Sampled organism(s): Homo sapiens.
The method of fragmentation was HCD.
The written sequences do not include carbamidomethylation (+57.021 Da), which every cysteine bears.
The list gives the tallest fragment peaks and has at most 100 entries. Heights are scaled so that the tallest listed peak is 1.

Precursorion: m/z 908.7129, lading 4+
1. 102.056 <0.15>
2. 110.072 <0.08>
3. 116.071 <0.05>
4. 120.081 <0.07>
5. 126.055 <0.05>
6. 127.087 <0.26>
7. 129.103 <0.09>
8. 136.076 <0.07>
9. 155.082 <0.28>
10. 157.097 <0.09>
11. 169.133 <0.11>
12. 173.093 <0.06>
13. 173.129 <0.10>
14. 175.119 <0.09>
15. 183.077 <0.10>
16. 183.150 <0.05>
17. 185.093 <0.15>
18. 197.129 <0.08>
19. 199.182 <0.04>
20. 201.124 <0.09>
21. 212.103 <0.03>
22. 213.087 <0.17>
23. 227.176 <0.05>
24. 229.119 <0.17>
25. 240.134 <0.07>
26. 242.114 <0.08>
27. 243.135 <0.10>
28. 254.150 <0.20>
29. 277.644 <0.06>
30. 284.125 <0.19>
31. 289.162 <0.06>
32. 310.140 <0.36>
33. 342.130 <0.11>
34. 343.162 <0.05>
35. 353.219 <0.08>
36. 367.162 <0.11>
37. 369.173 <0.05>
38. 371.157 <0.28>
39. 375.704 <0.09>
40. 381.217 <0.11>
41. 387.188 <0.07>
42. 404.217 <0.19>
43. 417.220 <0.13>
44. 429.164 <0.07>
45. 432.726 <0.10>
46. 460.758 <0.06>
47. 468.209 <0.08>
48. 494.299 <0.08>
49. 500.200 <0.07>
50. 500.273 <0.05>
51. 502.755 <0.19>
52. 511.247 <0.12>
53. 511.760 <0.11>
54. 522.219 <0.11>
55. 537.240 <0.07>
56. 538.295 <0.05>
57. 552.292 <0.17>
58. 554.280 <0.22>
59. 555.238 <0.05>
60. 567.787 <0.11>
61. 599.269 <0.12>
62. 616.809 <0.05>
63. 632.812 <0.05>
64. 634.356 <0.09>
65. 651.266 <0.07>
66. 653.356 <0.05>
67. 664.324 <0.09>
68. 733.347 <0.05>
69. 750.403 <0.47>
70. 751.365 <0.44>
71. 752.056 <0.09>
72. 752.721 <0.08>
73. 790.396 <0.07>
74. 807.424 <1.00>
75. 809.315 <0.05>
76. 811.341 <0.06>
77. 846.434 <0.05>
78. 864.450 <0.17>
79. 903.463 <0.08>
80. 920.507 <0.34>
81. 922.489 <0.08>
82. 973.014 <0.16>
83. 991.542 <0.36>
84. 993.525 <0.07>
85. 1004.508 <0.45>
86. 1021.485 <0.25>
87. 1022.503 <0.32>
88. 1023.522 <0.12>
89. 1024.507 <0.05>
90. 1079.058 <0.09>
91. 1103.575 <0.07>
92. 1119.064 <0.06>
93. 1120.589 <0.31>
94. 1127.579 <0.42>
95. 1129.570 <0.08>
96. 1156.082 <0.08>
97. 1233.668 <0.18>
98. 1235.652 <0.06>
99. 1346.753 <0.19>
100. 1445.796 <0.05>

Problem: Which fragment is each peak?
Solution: 175.119 y1 | 289.162 y2 | 417.220 y3 | 554.280 y4 | 277.644 y4 2+ | 653.356 y5 | 750.403 y6 | 375.704 y6 2+ | 807.424 y7 | 404.217 y7 2+ | 920.507 y8 | 460.758 y8 2+ | 991.542 y9 | 1120.589 y10 | 1233.668 y11 | 1346.753 y12 | 973.014 y18 2+ | 1079.058 y20 2+ | 1127.579 y21 2+ | 752.056 y21 3+ | 1156.082 y22 2+ | 185.093 b2 | 242.114 b3 | 371.157 b4 | 468.209 b5 | 555.238 b6 | 751.365 b8 | 864.450 b9 | 790.396 y7-NH3 | 1119.064 y21-NH3 2+ | 733.347 b8-H2O | 846.434 b9-H2O | 903.463 b10-H2O | 1004.508 b11-H2O | 1103.575 b12-H2O | 157.097 a2 | 343.162 a4 | 127.087 internal PG-CO | 155.082 internal PG | 169.133 internal PV-CO | 173.129 internal TV-CO | 197.129 internal PV | 199.182 internal LL-CO | 201.124 internal TV | 213.087 internal PD | 227.176 internal LL | 229.119 internal VE | 243.135 internal LE | 254.150 internal GPV | 284.125 internal PGE | 310.140 internal PPD | 342.130 internal PDE | 367.162 internal GPPD | 381.217 internal PSPV | 387.188 internal GTVE | 429.164 internal PDES | 494.299 internal PSPVL | 500.200 internal PDESA | 522.219 internal PPDPD | 599.269 internal PDESAV | 651.266 internal PPDPDE | 102.056 immonium E | 110.072 immonium H

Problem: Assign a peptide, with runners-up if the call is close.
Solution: SPGEPSPVLGTVEAGPPDPDESAVLLEAIGPVHQNR, 99%

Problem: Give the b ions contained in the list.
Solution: b2, b3, b4, b5, b6, b8 and b9.

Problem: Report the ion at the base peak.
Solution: The peak at m/z 807.424 is y7: the last 7 residues (GPVHQNR), charge 1+.